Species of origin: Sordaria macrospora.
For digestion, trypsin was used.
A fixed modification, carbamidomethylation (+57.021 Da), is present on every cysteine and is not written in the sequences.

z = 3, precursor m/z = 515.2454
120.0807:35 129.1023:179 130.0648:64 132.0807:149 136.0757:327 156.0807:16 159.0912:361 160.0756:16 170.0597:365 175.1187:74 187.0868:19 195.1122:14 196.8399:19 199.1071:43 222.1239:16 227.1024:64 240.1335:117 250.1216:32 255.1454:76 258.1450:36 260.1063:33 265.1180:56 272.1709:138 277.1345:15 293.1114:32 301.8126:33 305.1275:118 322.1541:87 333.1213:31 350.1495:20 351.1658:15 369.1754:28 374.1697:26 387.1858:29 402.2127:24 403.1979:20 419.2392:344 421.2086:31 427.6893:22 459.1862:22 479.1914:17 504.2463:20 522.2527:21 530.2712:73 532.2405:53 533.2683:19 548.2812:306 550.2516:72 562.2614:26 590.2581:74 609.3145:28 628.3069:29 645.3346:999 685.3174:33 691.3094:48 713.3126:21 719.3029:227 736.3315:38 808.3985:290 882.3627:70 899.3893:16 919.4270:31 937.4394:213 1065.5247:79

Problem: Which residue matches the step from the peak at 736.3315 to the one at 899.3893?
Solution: The gap equals 163.0578 and corresponds to tyrosine (Y), which has a residue mass of 163.0633.

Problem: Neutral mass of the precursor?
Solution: In daltons, 1542.714, from (m/z − 1.00728) × 3.

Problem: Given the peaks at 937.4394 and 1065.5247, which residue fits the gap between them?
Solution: Spacing 128.0853 -> lysine (K), residue mass 128.0950.

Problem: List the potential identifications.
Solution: WYEKEYPEFPR
How sure: very strong, 99%

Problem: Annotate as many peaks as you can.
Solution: {"F immonium": 120.0807, "Y immonium": 136.0757, "W immonium": 159.0912, "y1": 175.1187, "internal PE-CO": 199.1071, "internal PE": 227.1024, "internal EK-H2O": 240.1335, "y2-NH3": 255.1454, "internal EK": 258.1450, "internal YE-CO": 265.1180, "y2": 272.1709, "internal YE": 293.1114, "a2": 322.1541, "b2": 350.1495, "internal EKE-H2O": 369.1754, "internal PEF": 374.1697, "internal EKE": 387.1858, "y3-NH3": 402.2127, "internal YEK-H2O": 403.1979, "y3": 419.2392, "internal YEK": 421.2086, "b3": 479.1914, "y4-H2O": 530.2712, "y8^2+": 533.2683, "y4": 548.2812, "internal YEKE": 550.2516, "b4-NH3": 590.2581, "y5-NH3": 628.3069, "y5": 645.3346, "b5-NH3": 719.3029, "b5": 736.3315, "y6": 808.3985, "b6-NH3": 882.3627, "b6": 899.3893, "y7-H2O": 919.4270, "y7": 937.4394, "y8": 1065.5247}

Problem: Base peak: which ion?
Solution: The signal at m/z 645.3346 is annotated y5: the last 5 residues (PEFPR), charge 1+.

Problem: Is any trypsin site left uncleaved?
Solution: n = 1; after K4.

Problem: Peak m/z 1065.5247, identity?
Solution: The ion y8 gives the peak at m/z 1065.5247; it corresponds to the last 8 residues (KEYPEFPR), charge 1+.

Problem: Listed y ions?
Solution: y1, y2, y3, y4, y5, y6, y7 and y8.